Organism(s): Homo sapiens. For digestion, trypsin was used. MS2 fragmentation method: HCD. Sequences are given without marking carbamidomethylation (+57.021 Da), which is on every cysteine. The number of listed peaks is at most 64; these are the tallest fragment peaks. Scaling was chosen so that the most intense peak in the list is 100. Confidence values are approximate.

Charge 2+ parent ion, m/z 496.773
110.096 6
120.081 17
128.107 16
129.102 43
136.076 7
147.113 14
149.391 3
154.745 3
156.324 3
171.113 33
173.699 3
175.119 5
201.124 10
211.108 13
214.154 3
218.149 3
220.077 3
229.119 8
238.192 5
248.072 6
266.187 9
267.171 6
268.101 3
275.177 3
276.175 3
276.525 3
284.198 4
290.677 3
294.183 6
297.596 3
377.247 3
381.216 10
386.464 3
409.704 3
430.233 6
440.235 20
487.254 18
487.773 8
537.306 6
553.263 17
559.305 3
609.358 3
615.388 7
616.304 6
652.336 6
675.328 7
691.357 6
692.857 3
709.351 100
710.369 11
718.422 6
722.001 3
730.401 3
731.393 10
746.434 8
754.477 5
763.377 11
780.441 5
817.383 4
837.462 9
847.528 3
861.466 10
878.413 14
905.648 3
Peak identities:
709.351 → y7
129.102 → y1-18
120.081 → immonium F
553.263 → y5
128.107 → a1
147.113 → y1
381.216 → y3
837.462 → y8
266.187 → b2-18
487.773 → precursor-18^2
294.183 → y2
691.357 → y7-18
267.171 → b2-17
652.336 → y6
284.198 → b2
276.175 → y2-18
Proposed peptide: [Acetyl]-LKGVGDSFK, probability 98%
Explained intensity: 46%; Bond coverage: 7 of 8; Taxon: Homo sapiens; Residues whose order the peaks leave open: G5-D6